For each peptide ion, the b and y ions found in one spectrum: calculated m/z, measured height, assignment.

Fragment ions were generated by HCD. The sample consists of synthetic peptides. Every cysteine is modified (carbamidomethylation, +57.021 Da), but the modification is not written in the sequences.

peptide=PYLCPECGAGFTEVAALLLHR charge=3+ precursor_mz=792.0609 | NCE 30
175.119[20%] = y1
261.123[45%] = b2
269.677[2%] = y4^2
312.178[17%] = y2
326.219[2%] = y5^2
361.737[5%] = y6^2
374.207[29%] = b3
397.256[3%] = y7^2
425.262[27%] = y3
446.790[2%] = y8^2
511.311[3%] = y9^2
534.238[49%] = b4
538.346[36%] = y4
561.835[3%] = y10^2
651.430[32%] = y5
722.467[61%] = y6
760.333[12%] = b6
793.504[100%] = y7
807.925[9%] = y15^2
872.446[2%] = y16^2
892.573[40%] = y8
920.364[9%] = b7
920.972[65%] = y17^2
977.386[11%] = b8
1000.988[19%] = y18^2
1021.615[27%] = y9
1048.423[18%] = b9
1057.530[3%] = y19^2
1105.444[25%] = b10
1122.663[30%] = y10
1252.513[10%] = b11
1269.731[5%] = y11
1326.753[11%] = y12
1454.811[2%] = y14
1482.603[7%] = b13

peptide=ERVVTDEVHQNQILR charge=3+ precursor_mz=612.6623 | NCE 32
175.119[30%] = y1
286.151[5%] = b2
288.203[9%] = y2
350.685[1%] = b6^2
385.219[2%] = b3
386.227[1%] = y6^2
401.287[8%] = y3
415.206[3%] = b7^2
454.757[86%] = y7^2
484.288[4%] = b4
504.291[30%] = y8^2
529.346[13%] = y4
533.270[26%] = b9^2
568.812[10%] = y9^2
585.336[3%] = b5
597.299[21%] = b10^2
643.389[59%] = y5
654.321[14%] = b11^2
676.849[9%] = y11^2
700.362[56%] = b6
718.350[22%] = b12^2
726.384[7%] = y12^2
771.447[100%] = y6
774.892[7%] = b13^2
775.918[7%] = y13^2
829.405[86%] = b7
831.434[4%] = b14^2
908.506[36%] = y7
928.473[65%] = b8
1007.574[2%] = y8
1065.532[7%] = b9
1352.692[1%] = y11

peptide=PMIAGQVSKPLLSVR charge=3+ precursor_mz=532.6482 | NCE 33
175.119[13%] = y1
229.101[29%] = b2
342.185[8%] = b3
342.724[9%] = y6^2
361.219[6%] = y3
406.771[2%] = y7^2
413.222[4%] = b4
470.243[2%] = b5
474.303[7%] = y4
563.851[2%] = y10^2
587.388[4%] = y5
592.362[17%] = y11^2
598.302[9%] = b6
627.880[36%] = y12^2
684.422[100%] = y13^2
684.440[100%] = y6
697.370[5%] = b7
749.942[25%] = y14^2
784.402[2%] = b8
812.535[6%] = y7
899.567[24%] = y8
998.636[8%] = y9
1254.753[3%] = y12

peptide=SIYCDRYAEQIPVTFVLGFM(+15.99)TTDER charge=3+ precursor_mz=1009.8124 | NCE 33
175.119[23%] = y1
201.123[21%] = b2
304.162[64%] = y2
419.188[9%] = y3
520.236[9%] = y4
543.250[5%] = y9^2
621.284[20%] = y5
643.777[8%] = b10^2
700.319[26%] = b11^2
748.846[12%] = b12^2
768.319[13%] = y6
798.380[5%] = b13^2
848.904[7%] = b14^2
915.388[19%] = y7
972.409[96%] = y8
1085.493[54%] = y9
1158.488[5%] = b9
1184.562[16%] = y10
1286.547[10%] = b10
1331.630[12%] = y11
1399.631[100%] = b11
1432.678[18%] = y12
1595.752[6%] = b13

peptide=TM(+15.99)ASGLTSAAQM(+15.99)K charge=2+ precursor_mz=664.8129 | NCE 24
147.113[12%] = y1
249.090[100%] = b2
294.148[21%] = y2
320.127[52%] = b3
407.159[38%] = b4
493.244[29%] = y4
577.265[50%] = b6
651.313[27%] = y6
752.361[58%] = y7
836.382[22%] = b9
922.466[45%] = y9
1009.498[57%] = y10
1080.535[83%] = y11

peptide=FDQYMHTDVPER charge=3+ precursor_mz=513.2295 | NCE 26
175.119[4%] = y1
201.111[3%] = y3^2
263.103[26%] = b2
304.162[1%] = y2
358.682[1%] = y6^2
391.161[6%] = b3
401.214[18%] = y3
411.666[2%] = b6^2
427.212[13%] = y7^2
462.189[1%] = b7^2
492.732[12%] = y8^2
500.283[12%] = y4
519.703[3%] = b8^2
554.225[2%] = b4
569.237[1%] = b9^2
574.264[30%] = y9^2
615.310[7%] = y5
638.293[57%] = y10^2
685.265[1%] = b5
695.806[100%] = y11^2
716.357[13%] = y6
822.324[1%] = b6
853.416[7%] = y7
984.457[4%] = y8
1038.399[2%] = b8
1137.467[1%] = b9
1147.520[1%] = y9

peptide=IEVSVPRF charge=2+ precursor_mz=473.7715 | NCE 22
166.086[2%] = y1
243.134[84%] = b2
303.174[1%] = y5^2
322.187[1%] = y2
342.202[12%] = b3
352.708[6%] = y6^2
391.232[1%] = b7^2
417.229[2%] = y7^2
419.240[21%] = y3
429.234[3%] = b4
518.309[7%] = y4
528.303[2%] = b5
605.341[48%] = y5
704.409[100%] = y6
833.452[17%] = y7

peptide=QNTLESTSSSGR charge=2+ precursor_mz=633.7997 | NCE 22
232.140[5%] = y2
243.109[26%] = b2
319.172[10%] = y3
344.156[16%] = b3
406.204[13%] = y4
457.241[14%] = b4
493.237[29%] = y5
512.749[7%] = y10^2
586.283[10%] = b5
594.284[30%] = y6
681.316[100%] = y7
774.363[3%] = b7
810.359[77%] = y8
923.443[26%] = y9
1024.491[29%] = y10
1138.533[4%] = y11

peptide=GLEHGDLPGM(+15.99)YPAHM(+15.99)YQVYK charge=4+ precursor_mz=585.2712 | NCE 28
147.113[8%] = y1
171.113[5%] = b2
219.111[1%] = b4^2
300.155[2%] = b3
305.135[2%] = b6^2
310.176[9%] = y2
361.677[3%] = b7^2
384.855[1%] = y9^3
409.245[2%] = y3
410.203[7%] = b8^2
437.214[4%] = b4
438.714[5%] = b9^2
439.210[3%] = y10^3
488.221[3%] = y11^3
492.734[5%] = y7^2
494.236[3%] = b5
512.232[7%] = b10^2
528.253[2%] = y8^2
539.579[100%] = y13^3
576.779[34%] = y9^2
577.274[28%] = y14^3
609.263[41%] = b6
658.311[21%] = y10^2
722.347[71%] = b7
731.828[11%] = y11^2
760.339[36%] = y12^2
808.865[43%] = y13^2
847.402[4%] = y6
876.421[10%] = b9
984.461[2%] = y7
1023.456[4%] = b10
1055.498[2%] = y8
1152.551[3%] = y9

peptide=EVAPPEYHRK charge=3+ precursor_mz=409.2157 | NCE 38
147.113[6%] = y1
220.640[2%] = y3^2
229.118[4%] = b2
302.172[4%] = y4^2
303.214[8%] = y2
366.693[3%] = y5^2
397.208[4%] = b4
415.219[56%] = y6^2
440.273[16%] = y3
463.746[22%] = y7^2
603.336[48%] = y4
732.379[40%] = y5
829.432[100%] = y6
926.484[3%] = y7